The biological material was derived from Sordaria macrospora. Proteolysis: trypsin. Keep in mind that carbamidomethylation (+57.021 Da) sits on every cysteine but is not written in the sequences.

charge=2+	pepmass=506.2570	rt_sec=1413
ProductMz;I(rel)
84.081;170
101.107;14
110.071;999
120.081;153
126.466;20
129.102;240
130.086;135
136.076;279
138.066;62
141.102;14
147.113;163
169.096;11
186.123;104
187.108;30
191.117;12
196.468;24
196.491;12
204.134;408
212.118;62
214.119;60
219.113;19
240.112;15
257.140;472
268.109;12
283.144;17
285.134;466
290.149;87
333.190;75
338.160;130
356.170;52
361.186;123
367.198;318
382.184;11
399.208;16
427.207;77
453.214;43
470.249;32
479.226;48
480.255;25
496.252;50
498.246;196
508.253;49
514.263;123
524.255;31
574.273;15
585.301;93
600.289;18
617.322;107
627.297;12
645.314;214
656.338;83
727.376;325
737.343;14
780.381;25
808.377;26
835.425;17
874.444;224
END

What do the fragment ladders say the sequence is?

The precursor, m/z 506.2570 with charge state 2+, has neutral mass 1010.499 Da.

Series: y; read from: C-terminus; start: water plus a proton (19.018):
y1 147.113: +128.095 = K
y2 204.134: +57.021 = G
y3 367.198: +163.064 = Y
y4 514.263: +147.065 = F
y5 585.301: +71.038 = A
y6 656.338: +71.037 = A
y7 727.376: +71.038 = A
y8 874.444: +147.068 = F
Gap from the last y ion to MH+: 137.06 = H

The b series goes from the N-terminus, and its starting value is a proton (1.007):
b2 285.134: +284.127 = a gap consistent with F + H
b3 356.170: +71.036 = A
b4 427.207: +71.037 = A
b5 498.246: +71.039 = A
b6 645.314: +147.068 = F
b7 808.377: +163.063 = Y
Beyond the last b ion, up to the whole peptide (MH+, less water): 185.12 = a gap consistent with G + K

The peptide that matches is HFAAAFYGK, with a calculated mass of 1010.497 Da.

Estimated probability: 99%
Labelled peaks:
147.11: y(1)+
204.13: y(2)+
367.20: y(3)+
514.26: y(4)+
585.30: y(5)+
656.34: y(6)+
727.38: y(7)+
874.44: y(8)+
285.13: b(2)+
356.17: b(3)+
427.21: b(4)+
498.25: b(5)+
645.31: b(6)+
808.38: b(7)+
129.10: y(1)-H2O+
130.09: y(1)-NH3+
186.12: y(2)-H2O+
187.11: y(2)-NH3+
496.25: y(4)-H2O+
338.16: b(3)-H2O+
627.30: b(6)-H2O+
257.14: a(2)+
470.25: a(5)+
617.32: a(6)+
780.38: a(7)+
191.12: FA-CO internal
214.12: AAA internal
219.11: FA internal
290.15: FAA internal
361.19: FAAA internal
453.21: AAFY internal
84.08: Imm-K-NH3
101.11: Imm-K
110.07: Imm-H
120.08: Imm-F
136.08: Imm-Y